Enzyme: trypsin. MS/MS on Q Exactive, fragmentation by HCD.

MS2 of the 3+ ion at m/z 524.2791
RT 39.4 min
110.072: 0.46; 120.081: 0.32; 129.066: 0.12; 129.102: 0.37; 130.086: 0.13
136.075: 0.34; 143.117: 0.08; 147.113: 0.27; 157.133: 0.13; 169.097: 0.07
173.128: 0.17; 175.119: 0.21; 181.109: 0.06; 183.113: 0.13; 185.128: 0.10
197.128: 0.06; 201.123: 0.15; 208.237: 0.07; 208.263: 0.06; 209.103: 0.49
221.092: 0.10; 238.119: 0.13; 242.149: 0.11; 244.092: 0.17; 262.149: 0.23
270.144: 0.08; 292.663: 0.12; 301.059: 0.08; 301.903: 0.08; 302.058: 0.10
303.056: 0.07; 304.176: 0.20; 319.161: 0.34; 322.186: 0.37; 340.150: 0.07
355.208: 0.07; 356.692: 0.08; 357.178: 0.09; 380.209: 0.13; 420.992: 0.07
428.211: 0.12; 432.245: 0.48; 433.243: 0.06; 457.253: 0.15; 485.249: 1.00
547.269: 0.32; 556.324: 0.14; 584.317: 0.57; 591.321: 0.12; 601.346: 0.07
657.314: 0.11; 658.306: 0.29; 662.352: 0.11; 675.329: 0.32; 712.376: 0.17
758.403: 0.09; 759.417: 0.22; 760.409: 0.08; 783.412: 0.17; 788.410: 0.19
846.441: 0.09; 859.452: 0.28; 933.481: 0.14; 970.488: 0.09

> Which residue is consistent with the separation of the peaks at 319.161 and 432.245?
The gap comes to 113.084. The residue that fits is leucine or isoleucine (L/I), residue mass 113.084.

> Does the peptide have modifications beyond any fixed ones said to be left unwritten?
No, there is none to report.

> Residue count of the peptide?
It has 14 residues.

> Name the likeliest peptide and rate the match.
{"HALYVQALQDIGDK": "99%"}

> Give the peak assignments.
147.113 = y1+; 319.161 = y3+; 432.245 = y4+; 547.269 = y5+; 675.329 = y6+; 788.410 = y7+; 859.452 = y8+; 209.103 = b2+; 322.186 = b3+; 485.249 = b4+; 584.317 = b5+; 292.663 = b5++; 712.376 = b6+; 356.692 = b6++; 783.412 = b7+; 129.102 = y1-H2O+; 130.086 = y1-NH3+; 657.314 = y6-H2O+; 658.306 = y6-NH3+; 970.488 = y9-NH3+; 304.176 = b3-H2O+; 181.109 = a2+; 457.253 = a4+; 556.324 = a5+; 157.133 = internal-AL-CO; 185.128 = internal-AL; 242.149 = internal-LQ; 244.092 = internal-QD; 357.178 = internal-LQD; 428.211 = internal-ALQD; 110.072 = immonium H; 136.075 = immonium Y

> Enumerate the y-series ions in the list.
y1, y3, y4, y5, y6, y7 and y8.

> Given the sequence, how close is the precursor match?
Calculated m/z: 524.2790; error: +0.2 ppm.